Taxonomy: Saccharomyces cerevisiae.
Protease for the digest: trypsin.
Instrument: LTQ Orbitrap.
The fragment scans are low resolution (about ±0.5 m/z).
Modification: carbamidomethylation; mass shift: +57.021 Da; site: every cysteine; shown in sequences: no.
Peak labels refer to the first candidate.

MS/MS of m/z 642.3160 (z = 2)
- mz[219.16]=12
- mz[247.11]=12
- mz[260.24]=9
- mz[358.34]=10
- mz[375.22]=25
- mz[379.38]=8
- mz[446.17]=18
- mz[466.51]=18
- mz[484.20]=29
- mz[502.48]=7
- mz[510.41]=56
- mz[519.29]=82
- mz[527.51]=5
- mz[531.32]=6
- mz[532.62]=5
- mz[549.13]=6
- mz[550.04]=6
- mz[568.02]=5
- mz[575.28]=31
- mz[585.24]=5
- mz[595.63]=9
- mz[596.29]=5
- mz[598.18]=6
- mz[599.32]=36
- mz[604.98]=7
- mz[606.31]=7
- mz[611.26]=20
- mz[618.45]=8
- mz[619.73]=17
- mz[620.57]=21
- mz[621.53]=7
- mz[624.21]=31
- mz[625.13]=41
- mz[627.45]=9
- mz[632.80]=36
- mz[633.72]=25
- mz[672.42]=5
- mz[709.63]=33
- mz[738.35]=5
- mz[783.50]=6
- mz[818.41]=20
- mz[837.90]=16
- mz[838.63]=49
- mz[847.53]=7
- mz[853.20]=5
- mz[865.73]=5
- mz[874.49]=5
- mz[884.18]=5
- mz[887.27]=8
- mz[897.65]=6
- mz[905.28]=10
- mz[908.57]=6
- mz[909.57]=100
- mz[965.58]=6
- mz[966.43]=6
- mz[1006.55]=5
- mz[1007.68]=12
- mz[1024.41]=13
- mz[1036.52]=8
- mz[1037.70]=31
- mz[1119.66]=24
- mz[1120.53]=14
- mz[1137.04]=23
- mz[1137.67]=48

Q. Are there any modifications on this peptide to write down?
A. Yes: a heavy SILAC label on K11.

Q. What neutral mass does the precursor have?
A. 1282.617 Da; that is (m/z − 1.00728) times 2.

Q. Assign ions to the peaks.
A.
379.38 y3
466.51 y4
595.63 y5
709.63 y6
838.63 y7
909.57 y8
1037.70 y9
519.29 y9++
247.11 b2
375.22 b3
446.17 b4
575.28 b5
818.41 b7
358.34 b3-NH3
672.42 b6-NH3
219.16 a2

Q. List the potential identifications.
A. DMQAENESLIK(+6)
Chance of being right: 0.99
Alternative assignments: none in contention

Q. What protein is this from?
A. Intracellular protein transport protein USO1 (USO1, P25386), residues 973 to 983.

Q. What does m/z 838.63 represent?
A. The ion y7 accounts for m/z 838.63: the last 7 residues (ENESLIK), charge 1+.

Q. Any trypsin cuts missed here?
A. Zero.

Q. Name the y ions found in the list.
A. y3, y4, y5, y6, y7, y8 and y9.